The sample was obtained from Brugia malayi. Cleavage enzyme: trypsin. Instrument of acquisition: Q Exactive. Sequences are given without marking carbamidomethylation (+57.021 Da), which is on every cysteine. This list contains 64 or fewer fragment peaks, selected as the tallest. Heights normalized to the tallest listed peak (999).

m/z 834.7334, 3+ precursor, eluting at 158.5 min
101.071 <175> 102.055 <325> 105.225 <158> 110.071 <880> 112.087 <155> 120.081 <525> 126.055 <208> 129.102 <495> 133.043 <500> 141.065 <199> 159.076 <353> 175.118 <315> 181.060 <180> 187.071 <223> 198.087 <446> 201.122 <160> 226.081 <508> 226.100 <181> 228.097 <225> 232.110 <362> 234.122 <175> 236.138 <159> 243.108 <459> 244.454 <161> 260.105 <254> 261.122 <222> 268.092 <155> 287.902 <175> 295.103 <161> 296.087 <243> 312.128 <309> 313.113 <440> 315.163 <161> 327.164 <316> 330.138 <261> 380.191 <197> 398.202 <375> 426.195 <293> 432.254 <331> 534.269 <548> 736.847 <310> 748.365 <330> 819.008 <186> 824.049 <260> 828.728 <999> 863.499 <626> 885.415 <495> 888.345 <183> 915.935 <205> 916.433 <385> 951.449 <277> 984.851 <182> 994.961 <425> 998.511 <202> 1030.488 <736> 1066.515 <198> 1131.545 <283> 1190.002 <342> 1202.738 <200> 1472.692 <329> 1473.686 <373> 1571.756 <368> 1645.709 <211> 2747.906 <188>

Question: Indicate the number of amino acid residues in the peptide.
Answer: The peptide has 22 residues.

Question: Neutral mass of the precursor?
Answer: First m/z − 1.00728, then × 3: 2501.178 Da.

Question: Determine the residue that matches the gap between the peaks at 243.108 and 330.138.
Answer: Subtraction gives 87.030, which matches the residue mass of serine (S) (87.032).

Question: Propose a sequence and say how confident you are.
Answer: QNSLASACVVSCNLLHVDEVMR (confidence 0.99)

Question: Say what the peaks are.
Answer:
101.071: a1
102.055: immonium E
110.071: immonium H
112.087: immonium R-NH3
133.043: immonium C(cam)
141.065: internal AS-H2O
159.076: internal AS
175.118: y1
201.122: internal SL
226.081: b2-NH3
232.110: internal CV-CO
243.108: b2
260.105: internal CV
312.128: b3-H2O
313.113: b3-NH3
315.163: internal NSL
330.138: b3
426.195: b4-NH3
534.269: y4
736.847: y12^2
748.365: y6
828.728: precursor-H2O^3
885.415: y7
915.935: y15^2
916.433: y15^2 13C
951.449: y16^2
994.961: y17^2
998.511: y8
1030.488: b10
1472.692: y12
1473.686: y12 13C
1571.756: y13